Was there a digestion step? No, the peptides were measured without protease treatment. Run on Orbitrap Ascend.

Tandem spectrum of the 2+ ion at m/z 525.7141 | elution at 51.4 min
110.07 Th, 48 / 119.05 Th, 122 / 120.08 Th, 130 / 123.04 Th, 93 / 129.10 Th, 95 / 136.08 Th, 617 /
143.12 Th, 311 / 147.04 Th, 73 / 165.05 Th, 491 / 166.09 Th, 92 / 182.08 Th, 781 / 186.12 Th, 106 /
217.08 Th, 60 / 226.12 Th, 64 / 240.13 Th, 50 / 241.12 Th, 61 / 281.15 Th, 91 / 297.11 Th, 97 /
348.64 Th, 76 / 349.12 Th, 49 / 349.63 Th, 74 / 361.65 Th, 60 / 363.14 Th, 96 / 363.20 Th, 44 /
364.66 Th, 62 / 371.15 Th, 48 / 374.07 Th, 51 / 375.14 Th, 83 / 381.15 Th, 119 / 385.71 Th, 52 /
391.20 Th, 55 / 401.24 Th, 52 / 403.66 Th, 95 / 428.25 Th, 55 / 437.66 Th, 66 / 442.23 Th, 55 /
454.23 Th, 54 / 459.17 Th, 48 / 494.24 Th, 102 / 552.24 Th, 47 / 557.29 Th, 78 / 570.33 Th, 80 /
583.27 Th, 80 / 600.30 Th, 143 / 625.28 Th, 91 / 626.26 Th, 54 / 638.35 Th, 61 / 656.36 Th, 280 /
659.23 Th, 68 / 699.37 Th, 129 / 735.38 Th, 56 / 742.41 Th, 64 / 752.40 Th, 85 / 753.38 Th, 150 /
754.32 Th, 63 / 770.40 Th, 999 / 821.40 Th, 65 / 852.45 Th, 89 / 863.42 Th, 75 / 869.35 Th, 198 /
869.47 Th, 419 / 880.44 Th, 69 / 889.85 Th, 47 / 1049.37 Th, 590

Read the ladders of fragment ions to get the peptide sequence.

Precursor at m/z 525.7141 and 2+, hence neutral mass 1049.414 Da.

The b ladder begins at 1.007 (a proton) and is read from the N-terminus:
b ion 381.15: +380.14 = unidentified residues
b ion 494.24: +113.09 = L/I
b ion 625.28: +131.04 = M
b ion 754.32: +129.04 = E
b ion 869.35: +115.03 = D
Mass difference, last b ion to MH+ minus H2O: 163.06 = Y

Reading, N- to C-terminus: (380.14 Da)LMEDY (unresolved stretches are given as masses). Any L could be I.

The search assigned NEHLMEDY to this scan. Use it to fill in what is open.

380.14 = NEH (calculated 380.144)
Whole peptide: calculated 1049.412 Da, measured 1049.414.

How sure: 99%
Ions assigned: 182.08: y1, 136.08: imm. Y, 869.35: b7, 381.15: b3, 494.24: b4, 297.11: y2, 363.14: b3-H2O, 625.28: b5, 754.32: b6, 110.07: imm. H